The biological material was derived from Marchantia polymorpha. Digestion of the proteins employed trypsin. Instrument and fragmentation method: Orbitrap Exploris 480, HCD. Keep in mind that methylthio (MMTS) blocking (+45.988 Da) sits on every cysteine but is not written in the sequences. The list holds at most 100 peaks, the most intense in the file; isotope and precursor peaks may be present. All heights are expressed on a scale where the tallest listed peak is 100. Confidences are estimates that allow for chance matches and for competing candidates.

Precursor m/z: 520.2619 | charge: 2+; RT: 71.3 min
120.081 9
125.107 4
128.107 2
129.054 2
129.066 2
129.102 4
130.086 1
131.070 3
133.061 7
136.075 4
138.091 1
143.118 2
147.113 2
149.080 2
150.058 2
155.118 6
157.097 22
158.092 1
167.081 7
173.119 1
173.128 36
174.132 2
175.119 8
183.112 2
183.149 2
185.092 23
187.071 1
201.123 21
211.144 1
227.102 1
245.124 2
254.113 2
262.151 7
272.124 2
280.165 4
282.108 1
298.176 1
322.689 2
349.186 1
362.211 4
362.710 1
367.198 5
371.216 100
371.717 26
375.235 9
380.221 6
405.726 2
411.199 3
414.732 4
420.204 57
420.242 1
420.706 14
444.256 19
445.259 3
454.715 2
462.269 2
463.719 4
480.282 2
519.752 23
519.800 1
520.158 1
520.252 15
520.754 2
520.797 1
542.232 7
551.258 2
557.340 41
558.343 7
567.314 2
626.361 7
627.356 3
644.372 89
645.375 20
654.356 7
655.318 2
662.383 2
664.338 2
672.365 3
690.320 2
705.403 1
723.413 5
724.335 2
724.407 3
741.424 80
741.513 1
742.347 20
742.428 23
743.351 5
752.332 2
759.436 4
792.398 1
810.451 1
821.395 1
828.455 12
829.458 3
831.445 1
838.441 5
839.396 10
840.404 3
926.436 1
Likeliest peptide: LSPSLS[Phospho]LSR 99%
Mods: phosphorylation on S6; Elemental formula: C41H75N12O17P; Precursor error: -1.8 ppm; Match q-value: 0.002; Species: Marchantia polymorpha; Precursor neutral mass: 1038.509 Da
Assigned peaks: int(SP-CO) 157.097, y1-NH3+ 158.092, int(SP-H2O) 167.081, a2+ 173.128, a2+ 13C 174.132, y1+ 175.119, b2-H2O+ 183.112, int(SP) 185.092, b2+ 201.123, y2-NH3+ 245.124, int(SPS-H2O) 254.113, y2+ 262.151, int(SPS) 272.124, b3-H2O+ 280.165, b3+ 298.176, y6-H3PO4++ 322.689, b4-H2O+ 367.198, y7-H3PO4++ 371.216, y7-H3PO4++ 13C 371.717, y3+ 375.235, y7-H2O++ 411.199, y8-H3PO4++ 414.732, y7++ 420.204, y7++ 13C 420.706, y4-H3PO4+ 444.256, y4-H3PO4+ 13C 445.259, y8-H2O++ 454.715, y8++ 463.719, b5-H2O+ 480.282, y4+ 542.232, y5-H3PO4+ 557.340, y5-H3PO4+ 13C 558.343, b6-H3PO4+ 567.314, y6-H3PO4+ 644.372, y6-H3PO4+ 13C 645.375, y5+ 655.318, y6-H2O+ 724.335, y7-H3PO4+ 741.424, y6+ 742.347, y7-H3PO4+ 13C 742.428, y6+ 13C 743.351, y7-H2O+ 821.395, y8-H3PO4+ 828.455, y8-H3PO4+ 13C 829.458, y7+ 839.396, y7+ 13C 840.404, y8+ 926.436